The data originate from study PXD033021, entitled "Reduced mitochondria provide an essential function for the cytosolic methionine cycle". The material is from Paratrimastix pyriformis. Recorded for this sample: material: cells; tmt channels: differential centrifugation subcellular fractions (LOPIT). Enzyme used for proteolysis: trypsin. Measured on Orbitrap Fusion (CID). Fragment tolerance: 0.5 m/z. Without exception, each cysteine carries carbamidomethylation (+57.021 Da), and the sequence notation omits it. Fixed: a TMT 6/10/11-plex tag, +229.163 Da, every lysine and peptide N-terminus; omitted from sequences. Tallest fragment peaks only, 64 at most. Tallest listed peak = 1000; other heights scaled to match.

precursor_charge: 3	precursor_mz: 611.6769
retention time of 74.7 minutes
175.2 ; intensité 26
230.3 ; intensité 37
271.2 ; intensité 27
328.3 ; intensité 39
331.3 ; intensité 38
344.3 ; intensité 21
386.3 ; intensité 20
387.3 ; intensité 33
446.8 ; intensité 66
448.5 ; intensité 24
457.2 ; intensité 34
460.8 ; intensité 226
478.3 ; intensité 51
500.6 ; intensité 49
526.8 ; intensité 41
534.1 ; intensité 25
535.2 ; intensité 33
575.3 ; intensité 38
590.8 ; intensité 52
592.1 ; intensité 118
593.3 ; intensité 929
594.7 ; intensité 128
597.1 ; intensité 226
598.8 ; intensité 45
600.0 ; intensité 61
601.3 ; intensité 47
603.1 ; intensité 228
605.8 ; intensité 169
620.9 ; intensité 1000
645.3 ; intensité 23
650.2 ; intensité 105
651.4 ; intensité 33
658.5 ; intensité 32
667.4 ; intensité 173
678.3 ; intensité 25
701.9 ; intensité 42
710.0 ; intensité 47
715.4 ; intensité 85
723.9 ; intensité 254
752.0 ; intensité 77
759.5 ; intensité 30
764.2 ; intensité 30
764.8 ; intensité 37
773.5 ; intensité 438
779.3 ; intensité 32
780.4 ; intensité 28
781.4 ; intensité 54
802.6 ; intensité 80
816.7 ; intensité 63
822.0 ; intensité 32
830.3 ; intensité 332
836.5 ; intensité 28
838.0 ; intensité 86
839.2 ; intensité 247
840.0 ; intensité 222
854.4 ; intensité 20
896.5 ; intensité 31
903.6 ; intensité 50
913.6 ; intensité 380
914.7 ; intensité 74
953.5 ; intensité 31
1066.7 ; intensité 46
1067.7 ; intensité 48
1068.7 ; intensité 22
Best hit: TFDGNRPTNTIVLR [99%]
PTMs: only the fixed ones
Chemical formula: C77[13C]4H134N23[15N]O24
Mass error: -1.0 ppm
Backbone bonds with an ion: 12 of 13
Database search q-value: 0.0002
Protein: Glucose-6-phosphate isomerase (GPI, A0SNW8)
Residues: 457-470
Species: Paratrimastix pyriformis
Neutral mass: 1832.009 Da
Order taken from the database: N5-R6
Fragment assignments:
175.2 ; intensité 26 [y1+]
230.3 ; intensité 37 [?]
271.2 ; intensité 27 [y2-NH3+]
328.3 ; intensité 39 [?]
331.3 ; intensité 38 [b1+]
344.3 ; intensité 21 [?]
386.3 ; intensité 20 [?]
387.3 ; intensité 33 [y3+]
446.8 ; intensité 66 [?]
448.5 ; intensité 24 [?]
457.2 ; intensité 34 [y8++]
460.8 ; intensité 226 [b6++]
478.3 ; intensité 51 [b2+]
500.6 ; intensité 49 [?]
526.8 ; intensité 41 [?]
534.1 ; intensité 25 [?]
535.2 ; intensité 33 [?]
575.3 ; intensité 38 [b3-H2O+]
590.8 ; intensité 52 [?]
592.1 ; intensité 118 [y10++]
593.3 ; intensité 929 [b3+]
594.7 ; intensité 128 [?]
597.1 ; intensité 226 [?]
598.8 ; intensité 45 [?]
600.0 ; intensité 61 [?]
601.3 ; intensité 47 [y5+]
603.1 ; intensité 228 [?]
605.8 ; intensité 169 [precursor-H2O+++]
620.9 ; intensité 1000 [y11++]
645.3 ; intensité 23 [?]
650.2 ; intensité 105 [b4+]
651.4 ; intensité 33 [b4+ M+1]
658.5 ; intensité 32 [?]
667.4 ; intensité 173 [b10++]
678.3 ; intensité 25 [y12++]
701.9 ; intensité 42 [?]
710.0 ; intensité 47 [?]
715.4 ; intensité 85 [y6+]
723.9 ; intensité 254 [b11++]
752.0 ; intensité 77 [y13++]
759.5 ; intensité 30 [?]
764.2 ; intensité 30 [?]
764.8 ; intensité 37 [?]
773.5 ; intensité 438 [b12++]
779.3 ; intensité 32 [?]
780.4 ; intensité 28 [?]
781.4 ; intensité 54 [?]
802.6 ; intensité 80 [?]
816.7 ; intensité 63 [y7+]
822.0 ; intensité 32 [?]
830.3 ; intensité 332 [b13++]
836.5 ; intensité 28 [?]
838.0 ; intensité 86 [?]
839.2 ; intensité 247 [?]
840.0 ; intensité 222 [?]
854.4 ; intensité 20 [?]
896.5 ; intensité 31 [?]
903.6 ; intensité 50 [?]
913.6 ; intensité 380 [y8+]
914.7 ; intensité 74 [y8+ M+1]
953.5 ; intensité 31 [?]
1066.7 ; intensité 46 [?]
1067.7 ; intensité 48 [?]
1068.7 ; intensité 22 [?]